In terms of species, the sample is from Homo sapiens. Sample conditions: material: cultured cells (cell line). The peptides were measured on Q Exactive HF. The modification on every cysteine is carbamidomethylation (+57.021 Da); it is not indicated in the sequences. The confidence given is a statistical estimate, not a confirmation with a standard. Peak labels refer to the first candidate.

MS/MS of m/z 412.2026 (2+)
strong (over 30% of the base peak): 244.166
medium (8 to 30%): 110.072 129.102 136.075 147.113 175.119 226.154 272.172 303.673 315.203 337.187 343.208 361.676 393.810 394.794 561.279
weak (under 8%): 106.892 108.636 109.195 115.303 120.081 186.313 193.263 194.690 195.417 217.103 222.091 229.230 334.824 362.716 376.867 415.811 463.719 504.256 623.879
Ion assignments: no assignments
Ranked matches: no peptide assigned
Precursor neutral mass: 822.391 Da